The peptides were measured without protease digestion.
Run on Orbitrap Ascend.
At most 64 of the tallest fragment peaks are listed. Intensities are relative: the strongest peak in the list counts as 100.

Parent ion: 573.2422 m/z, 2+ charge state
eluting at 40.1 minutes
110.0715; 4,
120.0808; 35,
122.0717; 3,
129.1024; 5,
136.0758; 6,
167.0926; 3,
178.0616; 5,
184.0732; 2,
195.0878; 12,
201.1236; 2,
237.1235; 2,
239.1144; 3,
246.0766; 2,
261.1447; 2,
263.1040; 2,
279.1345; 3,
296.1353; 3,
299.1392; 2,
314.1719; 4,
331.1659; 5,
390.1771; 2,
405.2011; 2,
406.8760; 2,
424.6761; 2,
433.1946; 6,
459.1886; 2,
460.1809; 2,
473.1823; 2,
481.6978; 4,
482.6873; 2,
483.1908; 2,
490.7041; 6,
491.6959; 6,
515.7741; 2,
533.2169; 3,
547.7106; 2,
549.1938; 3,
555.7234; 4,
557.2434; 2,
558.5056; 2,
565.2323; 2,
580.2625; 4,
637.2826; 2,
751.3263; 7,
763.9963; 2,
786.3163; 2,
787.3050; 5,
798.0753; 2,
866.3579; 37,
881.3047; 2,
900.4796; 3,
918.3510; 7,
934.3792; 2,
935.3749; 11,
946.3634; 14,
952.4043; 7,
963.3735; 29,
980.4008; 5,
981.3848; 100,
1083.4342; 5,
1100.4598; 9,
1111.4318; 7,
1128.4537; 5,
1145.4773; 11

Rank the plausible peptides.
GHTHFGNDNF
Reliability: 99%

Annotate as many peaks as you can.
110.0715 -> immonium H; 120.0808 -> immonium F; 167.0926 -> a(2); 195.0878 -> b(2); 263.1040 -> y(2)-NH3; 296.1353 -> b(3); 405.2011 -> a(4); 424.6761 -> b(8)-H2O++; 433.1946 -> b(4); 481.6978 -> b(9)-H2O++; 490.7041 -> b(9)++; 549.1938 -> y(5)-NH3; 580.2625 -> b(5); 637.2826 -> b(6); 751.3263 -> b(7); 866.3579 -> b(8); 934.3792 -> y(8)-NH3; 952.4043 -> a(9); 963.3735 -> b(9)-NH3; 980.4008 -> b(9); 1145.4773 -> p

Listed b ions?
b2, b3, b4, b5, b6, b7, b8 and b9.

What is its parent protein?
Metal cation symporter ZIP8 (SLC39A8, Q9C0K1), residues 227 to 236.

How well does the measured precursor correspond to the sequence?
Calc. m/z 573.2416, error +1.1 ppm.